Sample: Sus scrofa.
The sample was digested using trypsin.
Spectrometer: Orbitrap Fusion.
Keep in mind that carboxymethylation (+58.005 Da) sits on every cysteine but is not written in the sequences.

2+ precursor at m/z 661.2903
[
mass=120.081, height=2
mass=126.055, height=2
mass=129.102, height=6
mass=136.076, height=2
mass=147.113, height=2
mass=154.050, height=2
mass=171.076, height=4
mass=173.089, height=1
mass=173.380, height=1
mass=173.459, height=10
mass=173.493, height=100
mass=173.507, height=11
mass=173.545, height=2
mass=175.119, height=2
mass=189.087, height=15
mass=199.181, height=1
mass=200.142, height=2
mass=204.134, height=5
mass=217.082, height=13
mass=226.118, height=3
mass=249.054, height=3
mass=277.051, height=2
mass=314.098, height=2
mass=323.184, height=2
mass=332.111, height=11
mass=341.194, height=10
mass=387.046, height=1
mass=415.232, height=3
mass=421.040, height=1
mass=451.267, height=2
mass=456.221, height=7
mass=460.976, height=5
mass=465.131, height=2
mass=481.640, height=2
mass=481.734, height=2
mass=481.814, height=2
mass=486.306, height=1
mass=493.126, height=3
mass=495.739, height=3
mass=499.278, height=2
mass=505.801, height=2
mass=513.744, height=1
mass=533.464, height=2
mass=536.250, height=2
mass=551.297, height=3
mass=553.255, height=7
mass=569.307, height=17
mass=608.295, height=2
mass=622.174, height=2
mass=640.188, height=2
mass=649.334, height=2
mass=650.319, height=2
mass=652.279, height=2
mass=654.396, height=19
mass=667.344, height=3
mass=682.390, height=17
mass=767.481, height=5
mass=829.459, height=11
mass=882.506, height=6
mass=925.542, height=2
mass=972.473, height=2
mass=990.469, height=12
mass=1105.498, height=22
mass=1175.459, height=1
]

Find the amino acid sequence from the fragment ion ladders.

The precursor has m/z 661.2903 and charge 2+, which gives a neutral mass of 1320.566 Da.

y series, C-terminal end first, starting from the mass of water plus a proton (19.018):
y1 147.113: +128.095 = K
y2 204.134: +57.021 = G
y3 341.194: +137.060 = H
y4 456.221: +115.027 = D
y5 569.307: +113.086 = L/I
y6 682.390: +113.083 = L/I
y7 829.459: +147.069 = F
y8 990.469: +161.010 = C(+58.01)
y9 1105.498: +115.029 = D
Spacing between the final y ion and MH+: 216.08 = a gap (could be D + T, or E + S, in either order)

The b ladder begins at 1.007 (a proton) and is read from the N-terminus:
b2 217.082: +216.075 = a gap (could be D + T, or E + S, in either order)
b3 332.111: +115.029 = D
b4 493.126: +161.015 = C(+58.01)
b5 640.188: +147.062 = F
b 1175.459: +535.271 = a gap that this step does not resolve
Final b -> MH+ less water: 128.10 = K

Together the steps give [216.075 Da]DCFLLDHGK, with each open stretch written as its mass. L = Leu or Ile.

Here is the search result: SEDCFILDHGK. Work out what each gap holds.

Gap 216.075 -> SE (216.075)
Calculated mass 1320.566 Da; observed 1320.566 Da.

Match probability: 99%
Peak assignments: 120.081 immonium F, 129.102 y1-H2O, 147.113 y1, 189.087 a2, 204.134 y2, 217.082 b2, 249.054 internal DC-CO, 277.051 internal DC, 314.098 b3-H2O, 323.184 y3-H2O, 332.111 b3, 341.194 y3, 415.232 y7²⁺, 456.221 y4, 465.131 a4, 493.126 b4, 495.739 y8²⁺, 551.297 y5-H2O, 553.255 y9²⁺, 569.307 y5, 622.174 b5-H2O, 640.188 b5, 652.279 precursor-H2O²⁺, 682.390 y6, 829.459 y7, 972.473 y8-H2O, 990.469 y8, 1105.498 y9, 1175.459 b10